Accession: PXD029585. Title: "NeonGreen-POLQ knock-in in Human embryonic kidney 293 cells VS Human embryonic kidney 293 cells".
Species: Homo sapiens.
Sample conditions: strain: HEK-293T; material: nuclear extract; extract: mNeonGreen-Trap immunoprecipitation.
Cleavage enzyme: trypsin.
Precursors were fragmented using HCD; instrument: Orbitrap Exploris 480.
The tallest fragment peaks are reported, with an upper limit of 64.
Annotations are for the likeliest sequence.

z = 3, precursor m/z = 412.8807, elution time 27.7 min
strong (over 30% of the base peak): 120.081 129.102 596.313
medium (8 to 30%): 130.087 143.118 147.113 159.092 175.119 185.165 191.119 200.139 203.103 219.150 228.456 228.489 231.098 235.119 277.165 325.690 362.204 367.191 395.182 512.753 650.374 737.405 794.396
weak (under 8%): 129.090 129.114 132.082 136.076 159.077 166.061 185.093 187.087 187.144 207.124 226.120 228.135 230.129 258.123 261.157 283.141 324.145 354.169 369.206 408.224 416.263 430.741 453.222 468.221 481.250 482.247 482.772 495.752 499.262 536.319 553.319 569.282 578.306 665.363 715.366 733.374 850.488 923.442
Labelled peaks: {"y(1)+ +K": 147.113, "y(2)+ +N": 261.157, "y(3)+ +T": 362.204, "y(4)+ +H": 499.262, "y(5)+ +P": 596.313, "y(6)+ +H": 733.374, "y(6)++": 367.191, "y(8)++ +AW": 495.752, "y(9)++ +F": 569.282, "y(1)-H2O+": 129.102, "y(1)-NH3+": 130.087, "y(4)-H2O+": 481.250, "y(5)-H2O+": 578.306, "y(6)-H2O+": 715.366, "a(2)+": 219.150, "AWH internal": 395.182, "immonium F": 120.081, "immonium W": 159.092}
Peptide call: VFAWHPHTNK
Posterior probability: 99%
Molecular formula: C59H81N17O13; Precursor mass error: +0.2 ppm; Backbone bonds with an ion: 8 of 9; Protein's organism: Homo sapiens; Observed mass: 1235.620 Da